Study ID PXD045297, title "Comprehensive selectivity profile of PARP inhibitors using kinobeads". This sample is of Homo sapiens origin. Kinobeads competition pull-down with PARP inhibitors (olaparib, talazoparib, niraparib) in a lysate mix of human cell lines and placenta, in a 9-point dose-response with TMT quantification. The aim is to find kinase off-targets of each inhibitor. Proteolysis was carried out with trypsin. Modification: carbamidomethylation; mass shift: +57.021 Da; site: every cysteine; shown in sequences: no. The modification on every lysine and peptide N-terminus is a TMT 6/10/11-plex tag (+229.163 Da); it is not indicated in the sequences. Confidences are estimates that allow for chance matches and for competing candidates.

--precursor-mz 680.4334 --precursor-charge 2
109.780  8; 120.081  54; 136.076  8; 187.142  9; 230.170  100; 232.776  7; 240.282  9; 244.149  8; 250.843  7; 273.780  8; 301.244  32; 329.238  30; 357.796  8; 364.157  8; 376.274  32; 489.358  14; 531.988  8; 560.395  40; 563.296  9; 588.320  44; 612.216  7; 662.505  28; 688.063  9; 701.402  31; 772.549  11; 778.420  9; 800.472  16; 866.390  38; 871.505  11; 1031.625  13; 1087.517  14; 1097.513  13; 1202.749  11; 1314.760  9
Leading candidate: VSGDLVALK
Probability correct: 99%
Formula: C56[13C]8H112N12[15N]2O17
Calculated mass: 1358.8539 Da
Precursor mass error: -1.2 ppm
Explained intensity: 56%
Backbone bonds with an ion: 6 of 8
Source protein: Mitogen-activated protein kinase kinase kinase kinase 1 (MAP4K1, Q92918)
Position in protein: 38-46
Protein's organism: Homo sapiens
Precursor neutral mass: 1358.852 Da
Order not shown by the fragments: S2-D4
What each peak is:
230.170 → tag ion
301.244 → a1
329.238 → b1
376.274 → y1
489.358 → y2
560.395 → y3
588.320 → b4
701.402 → b5
772.549 → y5
800.472 → b6
871.505 → b7
1031.625 → y8